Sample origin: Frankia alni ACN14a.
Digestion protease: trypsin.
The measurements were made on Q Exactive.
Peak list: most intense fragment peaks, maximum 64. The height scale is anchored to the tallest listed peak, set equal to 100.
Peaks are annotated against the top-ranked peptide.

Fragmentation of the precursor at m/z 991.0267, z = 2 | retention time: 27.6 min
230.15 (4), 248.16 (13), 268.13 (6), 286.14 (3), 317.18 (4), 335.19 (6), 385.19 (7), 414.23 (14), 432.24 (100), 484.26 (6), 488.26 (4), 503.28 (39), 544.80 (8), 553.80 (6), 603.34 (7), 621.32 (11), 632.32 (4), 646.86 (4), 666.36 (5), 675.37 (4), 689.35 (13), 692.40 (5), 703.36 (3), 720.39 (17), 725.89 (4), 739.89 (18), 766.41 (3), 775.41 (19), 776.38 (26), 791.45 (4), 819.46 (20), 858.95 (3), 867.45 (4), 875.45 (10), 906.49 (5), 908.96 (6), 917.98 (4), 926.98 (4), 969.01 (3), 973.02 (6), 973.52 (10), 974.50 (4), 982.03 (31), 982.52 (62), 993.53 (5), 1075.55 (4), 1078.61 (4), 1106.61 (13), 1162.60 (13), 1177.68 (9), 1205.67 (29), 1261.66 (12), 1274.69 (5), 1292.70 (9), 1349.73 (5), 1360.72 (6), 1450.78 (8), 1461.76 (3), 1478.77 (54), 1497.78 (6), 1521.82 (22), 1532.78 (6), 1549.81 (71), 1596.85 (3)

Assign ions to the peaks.
432.24 y4, 1549.81 b15, 982.52 precursor-NH3^2+, 1478.77 b14, 503.28 y5, 982.03 precursor-H2O^2+, 1205.67 b11, 776.38 y8, 1521.82 a15, 819.46 b7, 775.41 b15^2+, 739.89 b14^2+, 720.39 b6, 414.23 y4-H2O, 1162.60 y12, 248.16 y2, 689.35 y7, 1106.61 b10, 1261.66 y13, 621.32 b5, 875.45 y9, 1177.68 a11, 1292.70 b12, 1450.78 a14, 544.80 b10-H2O^2+, 603.34 b11^2+, 385.19 b3, 484.26 b4, 553.80 b10^2+, 908.96 b18-H2O^2+, 268.13 int PST-H2O, 1497.78 y15, 1360.72 y14, 1532.78 b15-NH3, 335.19 y3, 1349.73 b13, 906.49 b8, 993.53 b9, 666.36 b13-H2O^2+, 692.40 a6, 1274.69 b12-H2O, 230.15 y2-H2O, 917.98 b18^2+, 488.26 b9-H2O^2+, 1078.61 a10, 317.18 y3-H2O, 632.32 y6, 675.37 b13^2+, 1075.55 y11, 646.86 b12^2+, 867.45 b17^2+, 1461.76 b14-NH3, 286.14 int PST, 703.36 b6-NH3, 766.41 b15-H2O^2+, 858.95 b17-NH3^2+, 1596.85 y16

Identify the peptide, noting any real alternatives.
{"NNRVHVVSSLVSGEAPSTK": "near certain"}

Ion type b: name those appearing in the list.
b3, b4, b5, b6, b7, b8, b9, b10, b11, b12, b13, b14, b15, b17 and b18.

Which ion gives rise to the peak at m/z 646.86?
That's b12^2+ at m/z 646.86, in other words the first 12 residues (NNRVHVVSSLVS), charge 2+.